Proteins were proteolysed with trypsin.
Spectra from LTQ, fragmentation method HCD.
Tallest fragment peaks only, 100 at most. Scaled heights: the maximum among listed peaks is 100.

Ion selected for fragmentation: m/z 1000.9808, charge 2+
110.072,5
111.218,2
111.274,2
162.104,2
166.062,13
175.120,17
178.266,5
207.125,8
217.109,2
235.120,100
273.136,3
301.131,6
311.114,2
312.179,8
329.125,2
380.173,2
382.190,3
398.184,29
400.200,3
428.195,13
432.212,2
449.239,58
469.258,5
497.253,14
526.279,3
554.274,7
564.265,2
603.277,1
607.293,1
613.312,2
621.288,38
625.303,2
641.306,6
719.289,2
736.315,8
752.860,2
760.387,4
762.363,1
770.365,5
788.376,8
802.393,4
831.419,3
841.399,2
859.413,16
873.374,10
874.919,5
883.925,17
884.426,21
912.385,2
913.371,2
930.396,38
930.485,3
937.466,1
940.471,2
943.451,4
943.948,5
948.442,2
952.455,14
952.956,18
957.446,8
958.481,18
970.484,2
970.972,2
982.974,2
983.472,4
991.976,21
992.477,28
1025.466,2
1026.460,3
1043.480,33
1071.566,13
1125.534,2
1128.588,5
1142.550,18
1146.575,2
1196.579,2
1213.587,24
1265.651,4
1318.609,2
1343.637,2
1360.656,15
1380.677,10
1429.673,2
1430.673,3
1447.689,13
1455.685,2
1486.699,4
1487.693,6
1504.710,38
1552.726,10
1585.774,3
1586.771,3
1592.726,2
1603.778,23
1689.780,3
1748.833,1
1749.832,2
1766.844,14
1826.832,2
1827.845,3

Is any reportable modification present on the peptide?
No, none to report.

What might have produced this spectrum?
PHYVGSFAVLGHDGDHHR
Confidence: 99%

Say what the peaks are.
y1	175.120
y2	312.179
y3	449.239
y4	564.265
y5	621.288
y6	736.315
y7	873.374
y8	930.396
y9	1043.480
y10	1142.550
y11	1213.587
y11++	607.293
y12	1360.656
y13	1447.689
y14	1504.710
y14++	752.860
y15	1603.778
y15++	802.393
y16	1766.844
y16++	883.925
y17++	952.455
b2	235.120
b3	398.184
b4	497.253
b5	554.274
b6	641.306
b7	788.376
b8	859.413
b9	958.481
b10	1071.566
b11	1128.588
b12	1265.651
b13	1380.677
b15	1552.726
b16	1689.780
b17	1826.832
y3-NH3	432.212
y5-H2O	603.277
y6-NH3	719.289
y8-H2O	912.385
y8-NH3	913.371
y9-H2O	1025.466
y9-NH3	1026.460
y12-NH3	1343.637
y13-H2O	1429.673
y13-NH3	1430.673
y14-H2O	1486.699
y14-NH3	1487.693
y15-H2O	1585.774
y16-H2O	1748.833
y16-H2O++	874.919
y17-H2O++	943.451
y17-NH3++	943.948
b2-H2O	217.109
b3-H2O	380.173
b7-H2O	770.365
b8-H2O	841.399
b9-H2O	940.471
a2	207.125
a4	469.258
a5	526.279
a6	613.312
a8	831.419
a9	930.485
precursor-H2O++	991.976
precursor-NH3++	992.477
internal HY-CO	273.136
internal HY	301.131
internal HYV	400.200
imm H	110.072
y16++ isotope	884.426
y17++ isotope	952.956
y15-H2O isotope	1586.771
y16-H2O isotope	1749.832
b17 isotope	1827.845